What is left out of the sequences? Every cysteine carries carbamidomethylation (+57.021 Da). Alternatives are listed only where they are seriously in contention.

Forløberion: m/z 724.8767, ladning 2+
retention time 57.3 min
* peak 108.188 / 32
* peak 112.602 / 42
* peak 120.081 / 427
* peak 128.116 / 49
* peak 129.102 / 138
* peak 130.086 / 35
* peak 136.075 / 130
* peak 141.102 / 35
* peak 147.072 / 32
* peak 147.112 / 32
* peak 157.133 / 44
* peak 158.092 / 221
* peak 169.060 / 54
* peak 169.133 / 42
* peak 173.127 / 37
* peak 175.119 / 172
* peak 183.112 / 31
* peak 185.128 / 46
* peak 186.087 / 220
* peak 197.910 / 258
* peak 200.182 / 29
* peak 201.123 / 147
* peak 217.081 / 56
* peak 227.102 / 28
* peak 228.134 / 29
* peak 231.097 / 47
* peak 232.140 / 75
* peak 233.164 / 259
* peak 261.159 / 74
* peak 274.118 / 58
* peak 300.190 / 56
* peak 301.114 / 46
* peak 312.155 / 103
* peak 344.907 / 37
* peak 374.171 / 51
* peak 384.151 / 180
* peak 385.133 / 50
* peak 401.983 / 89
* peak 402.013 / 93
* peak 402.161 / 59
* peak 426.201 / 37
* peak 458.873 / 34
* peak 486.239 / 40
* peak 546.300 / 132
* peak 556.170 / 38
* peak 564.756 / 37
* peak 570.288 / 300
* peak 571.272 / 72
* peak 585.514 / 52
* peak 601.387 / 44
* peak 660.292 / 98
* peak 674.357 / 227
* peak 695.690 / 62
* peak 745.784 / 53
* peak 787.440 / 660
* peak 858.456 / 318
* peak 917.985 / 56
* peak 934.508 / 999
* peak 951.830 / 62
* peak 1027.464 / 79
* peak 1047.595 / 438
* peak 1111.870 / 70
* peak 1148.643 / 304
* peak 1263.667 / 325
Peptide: NADTLFLQNSLGR
Certainty: very high
PTMs: none | Chemical formula: C62H101N19O21 | Precursor mass error: -2.1 ppm | Share of listed intensity explained: 63% | Cleavages seen: 9 of 12 | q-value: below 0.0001 | Measured neutral mass: 1447.739 Da
Peak assignments:
y8 934.508
y7 787.440
y9 1047.595
imm F 120.081
y11 1263.667
y10 1148.643
internal LF-CO 233.164
y6 674.357
a2 158.092
b2 186.087
b4-H2O 384.151
y1 175.119
internal SL 201.123
y5 546.300
y2 232.140
internal LF 261.159
b4 402.161
internal DT 217.081
b2-NH3 169.060
b4-NH3 385.133
b3 301.114
internal SL-CO 173.127
internal SL-H2O 183.112

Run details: The sample was taken from Schistosoma mansoni. The sample: material: esophageal fragment of adult worm; time: adult, 45 days after mouse infection. The digest was prepared with trypsin. The experiment used Q Exactive HF as its mass spectrometer.